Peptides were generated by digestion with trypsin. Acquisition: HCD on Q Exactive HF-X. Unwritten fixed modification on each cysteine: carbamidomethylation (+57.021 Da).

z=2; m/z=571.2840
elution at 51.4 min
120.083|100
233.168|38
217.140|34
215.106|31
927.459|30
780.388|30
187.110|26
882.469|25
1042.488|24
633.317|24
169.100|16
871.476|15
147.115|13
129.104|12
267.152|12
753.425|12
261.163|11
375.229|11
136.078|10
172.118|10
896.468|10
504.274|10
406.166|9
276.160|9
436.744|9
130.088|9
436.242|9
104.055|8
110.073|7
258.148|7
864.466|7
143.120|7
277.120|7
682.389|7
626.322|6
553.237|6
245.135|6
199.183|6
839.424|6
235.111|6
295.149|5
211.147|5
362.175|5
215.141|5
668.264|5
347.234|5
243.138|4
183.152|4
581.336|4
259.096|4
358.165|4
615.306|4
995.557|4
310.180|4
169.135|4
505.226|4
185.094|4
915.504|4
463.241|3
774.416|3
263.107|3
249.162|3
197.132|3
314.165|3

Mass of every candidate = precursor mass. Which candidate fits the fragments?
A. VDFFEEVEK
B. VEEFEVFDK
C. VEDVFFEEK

Option A. Matched ions (b and y): 10 for A, 4 for B and 3 for C.

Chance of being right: 0.99
Peak assignments:
mz,ion
120.083,F immonium
129.104,y1-H2O
130.088,y1-NH3
147.115,y1
187.110,a2
215.106,b2
235.111,int DF-CO
258.148,y2-H2O
259.096,int EE
263.107,int DF
267.152,int FF-CO
276.160,y2
277.120,int FE
295.149,int FF
358.165,int EEV
362.175,b3
375.229,y3
406.166,int FEE
504.274,y4
553.237,int FFEE
615.306,y5-H2O
633.317,y5
780.388,y6
927.459,y7
1042.488,y8
Probable co-eluting peptide: FLEATSFSLK/2 at m/z 571.82, with b2 261.163, y3 347.234, y5 581.336, y6 682.389, y7 753.425, y8 882.469, y9 995.557